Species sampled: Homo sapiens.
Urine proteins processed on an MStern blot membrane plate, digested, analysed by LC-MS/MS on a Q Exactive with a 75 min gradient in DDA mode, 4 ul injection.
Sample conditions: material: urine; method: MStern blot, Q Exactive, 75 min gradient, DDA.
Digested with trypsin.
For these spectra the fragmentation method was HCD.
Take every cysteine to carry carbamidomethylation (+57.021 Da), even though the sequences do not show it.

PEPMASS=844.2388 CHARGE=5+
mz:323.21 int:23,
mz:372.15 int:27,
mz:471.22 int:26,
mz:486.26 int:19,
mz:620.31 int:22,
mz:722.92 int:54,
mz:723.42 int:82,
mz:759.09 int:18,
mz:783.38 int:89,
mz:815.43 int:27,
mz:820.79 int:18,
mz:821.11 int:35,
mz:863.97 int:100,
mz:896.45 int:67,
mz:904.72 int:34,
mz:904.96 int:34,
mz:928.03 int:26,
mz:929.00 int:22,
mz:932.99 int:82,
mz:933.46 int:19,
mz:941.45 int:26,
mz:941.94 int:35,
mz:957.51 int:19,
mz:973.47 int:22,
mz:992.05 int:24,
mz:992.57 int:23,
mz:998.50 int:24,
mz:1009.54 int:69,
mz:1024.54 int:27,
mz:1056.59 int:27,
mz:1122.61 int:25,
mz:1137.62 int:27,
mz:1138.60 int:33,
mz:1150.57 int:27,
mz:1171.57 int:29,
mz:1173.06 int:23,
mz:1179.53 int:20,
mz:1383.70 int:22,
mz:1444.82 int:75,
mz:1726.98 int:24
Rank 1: SSQSVLYSSNNKNYLAWYQQKPGQPPKLLIYWASTR at M+1
ID confidence: 0.90
Molecular formula: C194H291N51O55; Matched intensity: 56%; Organism: Homo sapiens; Measured neutral mass: 4216.158 Da (M+1 peak)
Ion assignments:
mz,ion
323.21,int. PPK
372.15,b4-H2O
471.22,b5-H2O
620.31,y5
722.92,y12++
723.42,y12++ 13C
783.38,y6
820.79,y20+++
863.97,y15++
896.45,y7
928.03,y16++
992.05,y17++
1009.54,y8
1122.61,y9
1137.62,y19++
1173.06,b20-NH3++
1444.82,y12
1726.98,y15